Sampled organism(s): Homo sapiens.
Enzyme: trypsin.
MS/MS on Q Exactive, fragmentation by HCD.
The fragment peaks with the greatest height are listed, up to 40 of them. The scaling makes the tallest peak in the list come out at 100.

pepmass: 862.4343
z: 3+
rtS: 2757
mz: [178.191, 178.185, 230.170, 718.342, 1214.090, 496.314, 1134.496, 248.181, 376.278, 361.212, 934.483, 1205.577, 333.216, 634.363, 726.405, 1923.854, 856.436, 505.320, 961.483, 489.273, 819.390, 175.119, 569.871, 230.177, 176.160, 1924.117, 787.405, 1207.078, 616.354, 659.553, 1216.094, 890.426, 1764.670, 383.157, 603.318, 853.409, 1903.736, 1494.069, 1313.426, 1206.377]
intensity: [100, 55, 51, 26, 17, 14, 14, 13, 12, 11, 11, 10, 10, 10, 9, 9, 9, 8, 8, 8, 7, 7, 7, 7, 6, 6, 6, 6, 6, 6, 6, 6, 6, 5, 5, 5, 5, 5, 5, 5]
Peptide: (tmt)-MQNDTAEN(deam)ETTEK(tmt)EEK(tmt)
Estimated probability: 98%
PTMs: a TMT 6/10/11-plex tag on the N-terminus, deamidation on N8, a TMT 6/10/11-plex tag on K13 and a TMT 6/10/11-plex tag on K16
Molecular formula: C98[13C]12H180N23[15N]3O42S
Intensity explained: 42%
Protein match: Caldesmon (CALD1, Q05682)
Species: Homo sapiens
Measured neutral mass: 2584.281 Da
Order not shown by the fragments: E7-N8, E9-E12
Annotation: 230.170 = tag ion, 333.216 = a1, 361.212 = b1, 376.278 = y1, 489.273 = b2, 496.314 = y4^2, 505.320 = y2, 603.318 = b3, 616.354 = y3-18, 634.363 = y3, 718.342 = b4, 726.405 = y8^2, 819.390 = b5, 856.436 = p-18^3, 890.426 = b6, 934.483 = y12^2, 1134.496 = b8